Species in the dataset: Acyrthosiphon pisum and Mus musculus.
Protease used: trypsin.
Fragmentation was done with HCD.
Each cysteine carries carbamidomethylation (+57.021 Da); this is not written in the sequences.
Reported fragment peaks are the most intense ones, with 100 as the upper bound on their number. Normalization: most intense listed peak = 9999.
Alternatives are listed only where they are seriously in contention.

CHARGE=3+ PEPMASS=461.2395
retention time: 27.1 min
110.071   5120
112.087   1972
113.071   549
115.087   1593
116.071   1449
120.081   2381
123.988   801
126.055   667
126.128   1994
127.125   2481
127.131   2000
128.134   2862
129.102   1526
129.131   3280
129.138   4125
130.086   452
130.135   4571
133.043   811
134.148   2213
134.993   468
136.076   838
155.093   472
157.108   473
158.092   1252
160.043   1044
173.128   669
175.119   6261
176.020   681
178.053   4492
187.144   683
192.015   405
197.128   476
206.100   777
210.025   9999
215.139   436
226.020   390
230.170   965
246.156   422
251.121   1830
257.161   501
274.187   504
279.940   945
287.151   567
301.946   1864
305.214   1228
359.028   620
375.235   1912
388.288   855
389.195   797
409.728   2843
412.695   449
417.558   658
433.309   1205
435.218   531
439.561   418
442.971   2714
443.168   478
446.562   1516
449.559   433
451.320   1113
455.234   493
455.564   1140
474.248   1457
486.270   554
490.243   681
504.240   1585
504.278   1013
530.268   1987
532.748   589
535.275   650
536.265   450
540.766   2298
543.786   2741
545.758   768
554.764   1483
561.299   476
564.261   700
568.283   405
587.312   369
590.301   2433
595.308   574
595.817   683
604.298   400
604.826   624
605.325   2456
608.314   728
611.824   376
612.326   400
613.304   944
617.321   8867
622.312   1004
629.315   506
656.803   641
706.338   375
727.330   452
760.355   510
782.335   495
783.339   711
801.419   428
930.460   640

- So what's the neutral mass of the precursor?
  1380.697 Da; that is (m/z − 1.00728) times 3.

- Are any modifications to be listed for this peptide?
  Negative.

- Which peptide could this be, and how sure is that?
  1) MFREGRTETVR 0.99

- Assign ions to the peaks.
  112.087 (Imm-R-NH3) | 120.081 (Imm-F) | 157.108 (y1-H2O) | 158.092 (y1-NH3) | 175.119 (y1) | 251.121 (a2) | 257.161 (y2-NH3) | 274.187 (y2) | 375.235 (y3) | 389.195 (b6++) | 409.728 (y7++) | 417.558 (y10+++) | 435.218 (b3) | 455.234 (prec-H2O+++) | 455.564 (prec-NH3+++) | 474.248 (y8++) | 486.270 (y4-H2O) | 490.243 (int. FREG) | 504.240 (b8++) | 504.278 (y4) | 536.265 (a4) | 543.786 (y9-NH3++) | 545.758 (b9-H2O++) | 554.764 (b9++) | 564.261 (b4) | 587.312 (y5-H2O) | 604.298 (b10++) | 605.325 (y5) | 617.321 (y10-NH3++) | 760.355 (b6-NH3) | 801.419 (y7-NH3) | 930.460 (y8-NH3)